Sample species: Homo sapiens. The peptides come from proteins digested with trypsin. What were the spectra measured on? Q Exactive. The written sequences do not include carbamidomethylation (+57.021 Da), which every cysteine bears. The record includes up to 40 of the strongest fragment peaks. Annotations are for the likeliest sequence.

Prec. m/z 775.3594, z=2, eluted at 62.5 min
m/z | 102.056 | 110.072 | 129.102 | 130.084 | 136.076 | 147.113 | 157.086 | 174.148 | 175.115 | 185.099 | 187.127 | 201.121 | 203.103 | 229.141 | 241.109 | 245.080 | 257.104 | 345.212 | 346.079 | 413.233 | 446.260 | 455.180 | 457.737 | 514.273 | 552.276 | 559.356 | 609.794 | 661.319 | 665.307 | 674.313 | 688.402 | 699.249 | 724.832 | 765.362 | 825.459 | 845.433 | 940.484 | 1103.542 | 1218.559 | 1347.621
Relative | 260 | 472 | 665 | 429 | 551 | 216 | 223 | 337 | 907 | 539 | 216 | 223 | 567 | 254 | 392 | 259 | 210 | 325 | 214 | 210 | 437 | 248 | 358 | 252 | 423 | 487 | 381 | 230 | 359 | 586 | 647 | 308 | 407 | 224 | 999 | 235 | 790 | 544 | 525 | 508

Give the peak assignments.
559.356  y5+
688.402  y6+
825.459  y7+
413.233  y7++
940.484  y8+
1103.542  y9+
552.276  y9++
609.794  y10++
1347.621  y11+
674.313  y11++
724.832  y12++
203.103  b2+
665.307  y11-H2O++
102.056  Imm-E
110.072  Imm-H
136.076  Imm-Y

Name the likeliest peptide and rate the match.
1) TTEDYDHEITGLR | 0.99